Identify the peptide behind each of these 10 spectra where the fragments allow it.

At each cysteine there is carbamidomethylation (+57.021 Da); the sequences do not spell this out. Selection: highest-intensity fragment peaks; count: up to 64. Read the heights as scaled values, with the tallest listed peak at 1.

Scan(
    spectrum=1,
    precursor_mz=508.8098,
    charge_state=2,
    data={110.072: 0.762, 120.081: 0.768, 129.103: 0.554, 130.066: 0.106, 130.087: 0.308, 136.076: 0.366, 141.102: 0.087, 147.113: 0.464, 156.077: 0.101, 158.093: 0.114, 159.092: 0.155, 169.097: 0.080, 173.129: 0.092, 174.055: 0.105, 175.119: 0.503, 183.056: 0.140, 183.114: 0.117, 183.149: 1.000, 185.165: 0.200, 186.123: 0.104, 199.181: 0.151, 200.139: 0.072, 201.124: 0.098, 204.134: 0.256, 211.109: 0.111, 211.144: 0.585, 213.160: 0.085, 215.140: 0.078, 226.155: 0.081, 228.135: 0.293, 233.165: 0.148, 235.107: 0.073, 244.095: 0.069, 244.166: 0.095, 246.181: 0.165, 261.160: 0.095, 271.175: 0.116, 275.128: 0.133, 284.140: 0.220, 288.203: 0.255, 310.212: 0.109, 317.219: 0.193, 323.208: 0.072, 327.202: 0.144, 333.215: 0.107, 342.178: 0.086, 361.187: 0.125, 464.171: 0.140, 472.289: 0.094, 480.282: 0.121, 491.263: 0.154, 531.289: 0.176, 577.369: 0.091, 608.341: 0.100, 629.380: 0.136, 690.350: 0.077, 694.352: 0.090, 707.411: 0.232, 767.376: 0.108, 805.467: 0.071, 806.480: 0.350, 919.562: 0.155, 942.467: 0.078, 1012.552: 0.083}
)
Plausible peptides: {"PLVVQFSVK": "secure"}
Error: -1.5 ppm; Precursor neutral mass: 1015.605 Da
Annotation: 147.11 (y1) | 246.18 (y2) | 333.22 (y3) | 480.28 (y4) | 608.34 (y5) | 707.41 (y6) | 806.48 (y7) | 919.56 (y8) | 211.14 (b2) | 310.21 (b3) | 129.10 (y1-H2O) | 130.09 (y1-NH3) | 183.15 (a2) | 327.20 (internal VVQ) | 120.08 (F immonium)

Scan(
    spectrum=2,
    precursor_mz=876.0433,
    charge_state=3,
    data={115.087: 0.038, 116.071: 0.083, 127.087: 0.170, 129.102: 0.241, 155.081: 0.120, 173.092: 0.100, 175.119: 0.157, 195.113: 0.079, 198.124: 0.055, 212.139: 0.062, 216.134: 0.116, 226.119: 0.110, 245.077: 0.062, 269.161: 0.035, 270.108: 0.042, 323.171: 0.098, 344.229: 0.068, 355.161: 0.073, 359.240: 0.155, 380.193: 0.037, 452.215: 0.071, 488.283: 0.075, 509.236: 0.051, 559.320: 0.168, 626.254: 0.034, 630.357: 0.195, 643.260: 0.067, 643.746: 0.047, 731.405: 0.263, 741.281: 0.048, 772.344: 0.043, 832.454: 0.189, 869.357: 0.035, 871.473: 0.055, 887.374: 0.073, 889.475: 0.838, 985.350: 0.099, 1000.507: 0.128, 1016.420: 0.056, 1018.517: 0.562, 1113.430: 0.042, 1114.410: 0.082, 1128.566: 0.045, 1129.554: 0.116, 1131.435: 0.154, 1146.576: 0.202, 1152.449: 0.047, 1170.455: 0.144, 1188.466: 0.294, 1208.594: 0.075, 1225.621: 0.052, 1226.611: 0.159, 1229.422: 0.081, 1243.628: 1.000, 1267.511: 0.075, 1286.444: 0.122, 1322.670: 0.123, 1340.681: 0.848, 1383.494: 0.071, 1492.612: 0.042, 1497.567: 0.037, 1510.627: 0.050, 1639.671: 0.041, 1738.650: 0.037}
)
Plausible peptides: not identified
Precursor neutral mass: 2625.108 Da

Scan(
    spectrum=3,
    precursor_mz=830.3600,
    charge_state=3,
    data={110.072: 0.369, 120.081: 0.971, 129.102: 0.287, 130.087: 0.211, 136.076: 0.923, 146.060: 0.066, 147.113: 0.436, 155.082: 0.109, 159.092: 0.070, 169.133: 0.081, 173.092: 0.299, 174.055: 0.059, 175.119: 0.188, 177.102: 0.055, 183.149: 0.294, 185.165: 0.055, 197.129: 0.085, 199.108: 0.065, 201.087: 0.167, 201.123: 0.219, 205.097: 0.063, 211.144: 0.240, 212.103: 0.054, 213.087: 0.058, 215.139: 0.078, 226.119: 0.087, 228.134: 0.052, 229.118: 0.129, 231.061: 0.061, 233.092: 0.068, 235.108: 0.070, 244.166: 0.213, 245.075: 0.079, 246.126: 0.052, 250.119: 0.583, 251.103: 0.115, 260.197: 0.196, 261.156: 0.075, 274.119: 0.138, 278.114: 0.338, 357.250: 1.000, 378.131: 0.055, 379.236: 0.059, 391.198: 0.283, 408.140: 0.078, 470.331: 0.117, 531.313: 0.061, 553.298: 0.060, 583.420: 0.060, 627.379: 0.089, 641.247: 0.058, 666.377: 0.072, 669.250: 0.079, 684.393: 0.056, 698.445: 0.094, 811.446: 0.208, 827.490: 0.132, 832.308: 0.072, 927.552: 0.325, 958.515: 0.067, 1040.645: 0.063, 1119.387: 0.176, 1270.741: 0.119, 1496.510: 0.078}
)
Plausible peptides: {"AESEDHYDDGFDDYEDLLPLK with an M+3 precursor": "secure"}
Precursor neutral mass: 2488.058 Da (M+3 peak)
Annotation: 147.11 (y1) | 260.20 (y2) | 357.25 (y3) | 470.33 (y4) | 583.42 (y5) | 698.45 (y6) | 827.49 (y7) | 553.30 (y9^2) | 201.09 (b2) | 669.25 (b6) | 832.31 (b7) | 1119.39 (b10) | 1496.51 (b13) | 129.10 (y1-H2O) | 130.09 (y1-NH3) | 173.09 (a2) | 177.10 (internal GF-CO) | 183.15 (internal LP-CO) | 201.12 (internal DL-CO) | 205.10 (internal GF) | 211.14 (internal LP) | 229.12 (internal DL) | 231.06 (internal DD) | 245.08 (internal ED) | 378.13 (internal FDD) | 408.14 (internal DYE) | 110.07 (H immonium) | 120.08 (F immonium) | 136.08 (Y immonium)

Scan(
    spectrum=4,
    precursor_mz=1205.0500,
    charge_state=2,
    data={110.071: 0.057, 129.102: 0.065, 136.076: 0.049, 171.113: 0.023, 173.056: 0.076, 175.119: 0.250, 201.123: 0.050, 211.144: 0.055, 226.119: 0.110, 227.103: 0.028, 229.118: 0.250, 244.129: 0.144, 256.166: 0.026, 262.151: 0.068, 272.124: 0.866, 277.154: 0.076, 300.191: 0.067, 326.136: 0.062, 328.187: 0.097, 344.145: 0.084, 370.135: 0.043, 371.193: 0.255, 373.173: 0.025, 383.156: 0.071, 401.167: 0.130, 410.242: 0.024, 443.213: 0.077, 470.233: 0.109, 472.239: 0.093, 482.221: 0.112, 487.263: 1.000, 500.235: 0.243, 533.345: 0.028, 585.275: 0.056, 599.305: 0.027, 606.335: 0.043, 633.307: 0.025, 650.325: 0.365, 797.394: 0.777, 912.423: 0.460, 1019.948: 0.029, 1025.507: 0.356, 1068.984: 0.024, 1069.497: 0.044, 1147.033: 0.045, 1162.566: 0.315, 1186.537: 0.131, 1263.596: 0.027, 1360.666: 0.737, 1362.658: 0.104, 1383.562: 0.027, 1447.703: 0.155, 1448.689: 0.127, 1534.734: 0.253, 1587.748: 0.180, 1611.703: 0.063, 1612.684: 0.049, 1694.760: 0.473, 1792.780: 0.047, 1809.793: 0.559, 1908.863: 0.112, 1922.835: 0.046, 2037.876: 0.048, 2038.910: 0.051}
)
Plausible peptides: {"DGVVEVDCSSPTHLDFYPQSR with an M+1 precursor": "secure"}
From protein: Rho guanine nucleotide exchange factor 2 isoform X2 (LOC118279249, A0A9R0EYY2); Precursor neutral mass: 2408.085 Da (M+1 peak)
Annotation: 175.12 (y1) | 262.15 (y2) | 487.26 (y4) | 650.33 (y5) | 797.39 (y6) | 912.42 (y7) | 1025.51 (y8) | 1162.57 (y9) | 1360.67 (y11) | 1447.70 (y12) | 1534.73 (y13) | 1694.76 (y14) | 1809.79 (y15) | 1908.86 (y16) | 1068.98 (y18^2) | 1147.03 (y20^2) | 173.06 (b2) | 272.12 (b3) | 371.19 (b4) | 500.24 (b5) | 599.31 (b6) | 1611.70 (b15) | 470.23 (y4-NH3) | 482.22 (b5-H2O) | 244.13 (a3) | 472.24 (a5) | 201.12 (internal VE-CO) | 226.12 (internal PQ) | 229.12 (internal VE) | 256.17 (internal GVV) | 326.14 (internal EVD-H2O) | 328.19 (internal VVE) | 344.15 (internal EVD) | 373.17 (internal SSPT) | 443.21 (internal VEVD) | 110.07 (H immonium) | 136.08 (Y immonium)

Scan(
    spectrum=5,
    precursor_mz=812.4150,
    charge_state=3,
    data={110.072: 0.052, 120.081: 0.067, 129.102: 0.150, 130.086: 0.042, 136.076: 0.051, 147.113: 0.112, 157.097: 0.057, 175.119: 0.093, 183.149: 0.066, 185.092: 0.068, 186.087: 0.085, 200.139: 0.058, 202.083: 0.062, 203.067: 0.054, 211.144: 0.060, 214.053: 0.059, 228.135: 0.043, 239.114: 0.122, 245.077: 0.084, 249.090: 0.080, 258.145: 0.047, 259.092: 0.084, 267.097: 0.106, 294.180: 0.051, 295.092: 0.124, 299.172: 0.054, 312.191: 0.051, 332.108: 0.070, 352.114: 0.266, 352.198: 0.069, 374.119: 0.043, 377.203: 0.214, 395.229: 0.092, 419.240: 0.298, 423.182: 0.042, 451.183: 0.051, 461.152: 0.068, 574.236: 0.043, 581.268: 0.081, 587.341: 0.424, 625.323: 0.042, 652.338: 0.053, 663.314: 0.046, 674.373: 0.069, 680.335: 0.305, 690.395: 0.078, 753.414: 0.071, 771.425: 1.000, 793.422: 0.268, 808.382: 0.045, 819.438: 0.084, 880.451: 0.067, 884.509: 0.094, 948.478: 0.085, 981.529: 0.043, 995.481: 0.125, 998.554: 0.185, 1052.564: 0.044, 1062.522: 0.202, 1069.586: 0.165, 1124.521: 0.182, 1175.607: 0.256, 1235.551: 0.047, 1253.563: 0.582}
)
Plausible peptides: {"THLN(deam)NVLSDEEIANLPSPITEK": "favoured", "THLNN(deam)VLSDEEIANLPSPITEK": "outside chance"}
Positional isomers that this scan does not fully resolve.
Precursor neutral mass: 2434.223 Da
Annotation, taking the likeliest candidate: 147.11 (y1) | 377.20 (y3) | 587.34 (y5) | 674.37 (y6) | 771.43 (y7) | 884.51 (y8) | 998.55 (y9) | 1069.59 (y10) | 239.11 (b2) | 352.20 (b3) | 581.27 (b5) | 680.34 (b6) | 793.42 (b7) | 880.45 (b8) | 995.48 (b9) | 1124.52 (b10) | 1253.56 (b11) | 129.10 (y1-H2O) | 130.09 (y1-NH3) | 258.15 (y2-H2O) | 753.41 (y7-H2O) | 981.53 (y9-NH3) | 1052.56 (y10-NH3) | 663.31 (b6-NH3) | 1235.55 (b11-H2O) | 652.34 (a6) | 157.10 (internal PS-CO) | 183.15 (internal LP-CO) | 185.09 (internal PS) | 186.09 (internal AN) | 200.14 (internal NL-CO) | 203.07 (internal SD) | 211.14 (internal LP) | 228.14 (internal NL) | 245.08 (internal DE) | 259.09 (internal EE) | 294.18 (internal PIT-H2O) | 299.17 (internal IAN) | 312.19 (internal PIT) | 332.11 (internal SDE) | 374.12 (internal DEE) | 395.23 (internal LPSP) | 461.15 (internal SDEE) | 625.32 (internal PSPITE) | 110.07 (H immonium)

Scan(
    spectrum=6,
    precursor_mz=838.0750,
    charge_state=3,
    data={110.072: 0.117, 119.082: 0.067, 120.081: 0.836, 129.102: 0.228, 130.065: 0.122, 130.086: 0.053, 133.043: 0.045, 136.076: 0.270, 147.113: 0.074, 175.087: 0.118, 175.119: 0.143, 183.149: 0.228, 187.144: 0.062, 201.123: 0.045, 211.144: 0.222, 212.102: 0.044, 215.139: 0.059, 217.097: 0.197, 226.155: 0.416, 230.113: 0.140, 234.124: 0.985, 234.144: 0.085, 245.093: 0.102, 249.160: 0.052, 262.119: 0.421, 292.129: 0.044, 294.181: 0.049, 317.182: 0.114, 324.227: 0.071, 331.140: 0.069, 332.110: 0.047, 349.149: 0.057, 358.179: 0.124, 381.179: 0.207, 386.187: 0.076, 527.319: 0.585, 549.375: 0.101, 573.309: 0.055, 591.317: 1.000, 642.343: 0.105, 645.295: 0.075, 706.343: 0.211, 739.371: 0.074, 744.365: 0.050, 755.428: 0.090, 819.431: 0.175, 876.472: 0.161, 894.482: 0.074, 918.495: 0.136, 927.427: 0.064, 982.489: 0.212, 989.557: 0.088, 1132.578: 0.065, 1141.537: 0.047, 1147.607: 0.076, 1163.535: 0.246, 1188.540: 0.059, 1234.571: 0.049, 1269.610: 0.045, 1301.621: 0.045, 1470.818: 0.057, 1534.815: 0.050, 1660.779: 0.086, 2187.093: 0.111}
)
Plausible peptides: {"NFSEDCPKPILTQYLDPLM(ox)SK": "secure"}
Error: +0.2 ppm; Precursor neutral mass: 2511.203 Da
Annotation: 147.11 (y1) | 234.14 (y2) | 381.18 (y3) | 591.32 (y5) | 706.34 (y6) | 819.43 (y7) | 982.49 (y8) | 1534.82 (y13) | 262.12 (b2) | 349.15 (b3) | 1188.54 (b10) | 1301.62 (b11) | 129.10 (y1-H2O) | 130.09 (y1-NH3) | 317.18 (y3-CH4SO) | 527.32 (y5-CH4SO) | 573.31 (y5-H2O) | 642.34 (y6-CH4SO) | 755.43 (y7-CH4SO) | 918.50 (y8-CH4SO) | 1470.82 (y13-CH4SO) | 2187.09 (y19-CH4SO) | 245.09 (b2-NH3) | 331.14 (b3-H2O) | 234.12 (a2) | 183.15 (internal PI-CO) | 187.14 (internal LT-CO) | 211.14 (internal PI) | 212.10 (internal TQ-H2O) | 215.14 (internal LT) | 226.16 (internal PK) | 230.11 (internal TQ) | 292.13 (internal QY) | 324.23 (internal PIL) | 332.11 (internal SED) | 358.18 (internal PLM(ox)) | 386.19 (internal CPK) | 549.38 (internal PKPIL) | 120.08 (F immonium) | 133.04 (C(cam) immonium) | 136.08 (Y immonium)

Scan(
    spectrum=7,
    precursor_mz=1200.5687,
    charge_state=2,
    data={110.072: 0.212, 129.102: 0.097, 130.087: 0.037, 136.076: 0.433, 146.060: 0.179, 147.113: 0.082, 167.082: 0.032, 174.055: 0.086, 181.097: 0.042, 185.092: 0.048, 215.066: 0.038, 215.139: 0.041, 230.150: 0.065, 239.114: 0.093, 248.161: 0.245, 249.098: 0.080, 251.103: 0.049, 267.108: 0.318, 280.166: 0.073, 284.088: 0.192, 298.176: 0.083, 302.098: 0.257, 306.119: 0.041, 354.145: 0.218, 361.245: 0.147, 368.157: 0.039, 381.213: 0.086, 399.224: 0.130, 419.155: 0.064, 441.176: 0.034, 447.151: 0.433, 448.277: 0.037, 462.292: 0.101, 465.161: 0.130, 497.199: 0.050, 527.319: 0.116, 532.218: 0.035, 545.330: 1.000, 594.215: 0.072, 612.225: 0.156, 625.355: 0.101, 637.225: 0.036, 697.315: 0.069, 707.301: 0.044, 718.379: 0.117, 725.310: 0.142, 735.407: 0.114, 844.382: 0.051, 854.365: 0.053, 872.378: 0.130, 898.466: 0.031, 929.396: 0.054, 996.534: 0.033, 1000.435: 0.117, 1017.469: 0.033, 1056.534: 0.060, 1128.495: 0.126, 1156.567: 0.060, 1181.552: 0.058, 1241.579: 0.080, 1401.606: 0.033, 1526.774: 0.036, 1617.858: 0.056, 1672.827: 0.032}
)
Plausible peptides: {"HETEDLFGAQICGTNVYTITK with an M+3 precursor": "favoured", "HETEDLFGAQICGTN(deam)VYTITK with an M+2 precursor": "outside chance"}
A deamidated peptide is hard to tell from a heavier isotope of the unmodified one.
Precursor neutral mass: 2399.123 Da (M+3 peak)
Annotation, taking the likeliest candidate: 147.11 (y1) | 248.16 (y2) | 361.25 (y3) | 462.29 (y4) | 625.36 (y5) | 996.53 (y9) | 1156.57 (y10) | 1672.83 (y15) | 267.11 (b2) | 368.16 (b3) | 497.20 (b4) | 612.23 (b5) | 725.31 (b6) | 872.38 (b7) | 929.40 (b8) | 1000.44 (b9) | 1128.50 (b10) | 1241.58 (b11) | 1401.61 (b12) | 129.10 (y1-H2O) | 130.09 (y1-NH3) | 230.15 (y2-H2O) | 249.10 (b2-H2O) | 594.22 (b5-H2O) | 707.30 (b6-H2O) | 854.37 (b7-H2O) | 239.11 (a2) | 697.32 (a6) | 844.38 (a7) | 215.14 (internal TI) | 110.07 (H immonium) | 136.08 (Y immonium)

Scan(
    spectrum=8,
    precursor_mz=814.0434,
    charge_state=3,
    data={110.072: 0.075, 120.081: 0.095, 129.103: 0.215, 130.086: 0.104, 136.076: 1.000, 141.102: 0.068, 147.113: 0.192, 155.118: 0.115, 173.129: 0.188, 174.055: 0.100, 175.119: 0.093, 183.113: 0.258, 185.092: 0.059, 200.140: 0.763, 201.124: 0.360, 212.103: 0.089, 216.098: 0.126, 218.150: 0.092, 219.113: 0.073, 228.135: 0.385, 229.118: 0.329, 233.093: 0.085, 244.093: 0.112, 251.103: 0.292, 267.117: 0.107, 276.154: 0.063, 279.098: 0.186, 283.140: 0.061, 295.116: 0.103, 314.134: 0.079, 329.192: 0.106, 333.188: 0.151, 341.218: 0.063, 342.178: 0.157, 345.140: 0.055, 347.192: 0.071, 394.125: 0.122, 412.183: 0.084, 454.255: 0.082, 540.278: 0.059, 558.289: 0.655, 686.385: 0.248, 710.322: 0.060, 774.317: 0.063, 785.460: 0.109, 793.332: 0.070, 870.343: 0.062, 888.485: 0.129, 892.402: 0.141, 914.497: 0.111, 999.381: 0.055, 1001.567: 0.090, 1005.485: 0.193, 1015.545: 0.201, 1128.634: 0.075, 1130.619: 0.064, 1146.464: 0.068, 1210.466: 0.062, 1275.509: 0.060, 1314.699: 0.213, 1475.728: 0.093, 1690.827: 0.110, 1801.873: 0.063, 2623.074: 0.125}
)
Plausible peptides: {"IDYDDQTNEW(diox)LTEVKPNAEK": "uncertain"}
Precursor neutral mass: 2439.108 Da
Annotation: 147.11 (y1) | 276.15 (y2) | 347.19 (y3) | 558.29 (y5) | 686.39 (y6) | 785.46 (y7) | 914.50 (y8) | 1015.55 (y9) | 1128.63 (y10) | 1475.73 (y12) | 1690.83 (y14) | 229.12 (b2) | 129.10 (y1-H2O) | 130.09 (y1-NH3) | 540.28 (y5-H2O) | 1801.87 (y15-NH3) | 201.12 (a2) | 283.14 (internal PNA) | 345.14 (internal DQT) | 394.13 (internal DYD) | 412.18 (internal PNAE) | 136.08 (Y immonium)

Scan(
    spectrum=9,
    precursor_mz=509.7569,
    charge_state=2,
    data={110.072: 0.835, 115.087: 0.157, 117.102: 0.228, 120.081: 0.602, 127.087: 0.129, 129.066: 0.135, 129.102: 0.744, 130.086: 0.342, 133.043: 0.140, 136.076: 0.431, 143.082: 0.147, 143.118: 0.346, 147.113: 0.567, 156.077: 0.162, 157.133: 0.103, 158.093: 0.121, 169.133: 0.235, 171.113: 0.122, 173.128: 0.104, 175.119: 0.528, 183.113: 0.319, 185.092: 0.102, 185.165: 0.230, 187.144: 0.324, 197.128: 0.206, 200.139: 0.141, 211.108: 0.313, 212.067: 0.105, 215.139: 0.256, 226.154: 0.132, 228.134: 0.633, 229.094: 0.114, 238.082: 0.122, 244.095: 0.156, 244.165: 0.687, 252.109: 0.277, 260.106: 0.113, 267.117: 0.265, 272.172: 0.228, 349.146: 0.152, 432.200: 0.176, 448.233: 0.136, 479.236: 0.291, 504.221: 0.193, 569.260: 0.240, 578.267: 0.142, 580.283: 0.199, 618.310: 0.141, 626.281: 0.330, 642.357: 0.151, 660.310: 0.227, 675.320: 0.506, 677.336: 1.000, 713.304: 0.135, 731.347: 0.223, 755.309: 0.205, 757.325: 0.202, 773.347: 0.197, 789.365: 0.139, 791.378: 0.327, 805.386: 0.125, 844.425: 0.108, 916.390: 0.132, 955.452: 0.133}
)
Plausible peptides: {"LNNPTGGW(kyn)R": "probable"}
Error: +0.1 ppm; Precursor neutral mass: 1017.499 Da
Annotation: 175.12 (y1) | 479.24 (y4) | 580.28 (y5) | 677.34 (y6) | 791.38 (y7) | 228.13 (b2) | 158.09 (y1-NH3) | 660.31 (y6-NH3) | 211.11 (b2-NH3) | 200.14 (a2)

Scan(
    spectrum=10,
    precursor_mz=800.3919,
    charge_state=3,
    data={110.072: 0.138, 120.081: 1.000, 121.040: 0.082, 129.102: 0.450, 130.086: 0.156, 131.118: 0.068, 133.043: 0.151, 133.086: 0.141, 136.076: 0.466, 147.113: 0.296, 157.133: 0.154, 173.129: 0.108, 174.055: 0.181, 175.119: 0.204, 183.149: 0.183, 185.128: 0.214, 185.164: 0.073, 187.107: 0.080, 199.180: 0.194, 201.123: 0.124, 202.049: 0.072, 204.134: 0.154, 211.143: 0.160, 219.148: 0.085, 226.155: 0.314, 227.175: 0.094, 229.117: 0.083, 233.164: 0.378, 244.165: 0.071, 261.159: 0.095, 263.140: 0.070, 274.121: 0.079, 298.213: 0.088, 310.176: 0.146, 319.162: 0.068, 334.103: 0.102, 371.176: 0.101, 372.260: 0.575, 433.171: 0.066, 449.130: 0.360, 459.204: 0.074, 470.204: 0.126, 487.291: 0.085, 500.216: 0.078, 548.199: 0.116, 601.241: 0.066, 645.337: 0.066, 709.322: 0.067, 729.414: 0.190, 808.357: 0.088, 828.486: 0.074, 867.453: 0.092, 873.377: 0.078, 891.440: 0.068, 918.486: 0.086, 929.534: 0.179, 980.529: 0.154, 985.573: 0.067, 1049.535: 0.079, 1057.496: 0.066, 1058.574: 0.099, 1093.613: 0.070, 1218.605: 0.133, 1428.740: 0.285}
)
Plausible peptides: {"VTHCIFDM(ox)DGLLLDTELVYK with an M+1 precursor": "probable"}
Precursor neutral mass: 2398.154 Da (M+1 peak)
Annotation: 147.11 (y1) | 310.18 (y2) | 867.45 (y7) | 980.53 (y8) | 1093.61 (y9) | 201.12 (b2) | 129.10 (y1-H2O) | 130.09 (y1-NH3) | 173.13 (a2) | 459.20 (internal LDTE) | 110.07 (H immonium) | 120.08 (F immonium) | 133.04 (C(cam) immonium) | 136.08 (Y immonium)

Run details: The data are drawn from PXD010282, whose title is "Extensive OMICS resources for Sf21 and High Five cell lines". Species in the dataset: Spodoptera frugiperda and Trichoplusia ni. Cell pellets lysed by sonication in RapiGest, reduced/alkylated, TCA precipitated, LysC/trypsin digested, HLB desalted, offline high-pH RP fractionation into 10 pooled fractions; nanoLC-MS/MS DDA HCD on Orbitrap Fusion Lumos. Digestion protease: trypsin. Fragment m/z values are singly charged equivalents where a charge could be assigned, and as recorded otherwise.